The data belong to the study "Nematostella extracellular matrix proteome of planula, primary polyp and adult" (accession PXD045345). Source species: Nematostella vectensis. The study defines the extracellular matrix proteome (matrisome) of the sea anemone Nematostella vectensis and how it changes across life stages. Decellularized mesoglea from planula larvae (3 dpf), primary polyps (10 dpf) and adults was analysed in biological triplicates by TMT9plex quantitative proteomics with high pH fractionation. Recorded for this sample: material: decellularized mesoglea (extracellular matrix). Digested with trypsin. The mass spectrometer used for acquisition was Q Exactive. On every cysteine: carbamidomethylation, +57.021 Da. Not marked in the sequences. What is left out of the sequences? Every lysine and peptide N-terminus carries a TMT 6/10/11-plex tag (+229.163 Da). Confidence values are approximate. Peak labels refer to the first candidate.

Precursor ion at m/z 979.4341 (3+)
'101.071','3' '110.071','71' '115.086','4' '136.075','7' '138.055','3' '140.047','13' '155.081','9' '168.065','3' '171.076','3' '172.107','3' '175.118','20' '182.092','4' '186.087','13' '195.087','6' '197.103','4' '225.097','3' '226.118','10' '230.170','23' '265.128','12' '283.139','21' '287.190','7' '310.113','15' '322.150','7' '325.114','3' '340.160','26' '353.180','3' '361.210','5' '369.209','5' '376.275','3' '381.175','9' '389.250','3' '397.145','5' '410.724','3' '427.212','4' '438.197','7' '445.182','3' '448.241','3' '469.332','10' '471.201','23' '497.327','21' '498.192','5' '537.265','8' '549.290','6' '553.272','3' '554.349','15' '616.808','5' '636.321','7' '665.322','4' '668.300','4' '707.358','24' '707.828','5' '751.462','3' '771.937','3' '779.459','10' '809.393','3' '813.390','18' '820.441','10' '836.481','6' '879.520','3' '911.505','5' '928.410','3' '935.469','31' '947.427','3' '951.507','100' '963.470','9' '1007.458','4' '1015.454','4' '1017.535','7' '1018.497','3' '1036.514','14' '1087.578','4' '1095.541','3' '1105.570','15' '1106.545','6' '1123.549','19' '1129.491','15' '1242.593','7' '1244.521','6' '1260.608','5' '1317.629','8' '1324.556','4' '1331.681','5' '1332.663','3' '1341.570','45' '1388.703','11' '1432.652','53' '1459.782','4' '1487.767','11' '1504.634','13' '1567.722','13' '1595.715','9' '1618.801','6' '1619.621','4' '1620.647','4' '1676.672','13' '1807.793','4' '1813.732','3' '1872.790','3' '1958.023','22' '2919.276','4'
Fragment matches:
m/z 175.118: y_1
m/z 389.250: y_3
m/z 813.390: y_6
m/z 928.410: y_7
m/z 1015.454: y_8
m/z 1129.491: y_9
m/z 1244.521: y_10
m/z 1341.570: y_11
m/z 1504.634: y_12
m/z 1676.672: y_14
m/z 1813.732: y_15
m/z 361.210: b_1
m/z 448.241: b_2
m/z 549.290: b_3
m/z 636.321: b_4
m/z 707.358: b_5
m/z 820.441: b_6
m/z 935.469: b_7
m/z 1036.514: b_8
m/z 1123.549: b_9
m/z 1260.608: b_10
m/z 1317.629: b_11
m/z 1432.652: b_12
m/z 1595.715: b_13
m/z 1807.793: b_15
m/z 1018.497: b_8-H2O
m/z 1242.593: b_10-H2O
m/z 707.828: b_12-H2O^2+
m/z 1567.722: a_13
m/z 195.087: int HG
m/z 197.103: int SH-CO
m/z 225.097: int SH
m/z 310.113: int HGD
m/z 397.145: int SHGD
m/z 110.071: immonium H
m/z 136.075: immonium Y
m/z 230.170: whole tag
Peptide: MSTSALDTSHGDYPDNSDCTYTIR
Certainty: 99%
Modified residues: only the fixed ones; Formula: C118[13C]4H187N32[15N]O47S2; Monoisotopic mass: 2935.2803 Da; Mass error: +0.1 ppm; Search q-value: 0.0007; Organism: Nematostella vectensis; Measured neutral mass: 2935.280 Da; Specificity: one end was not made by the enzyme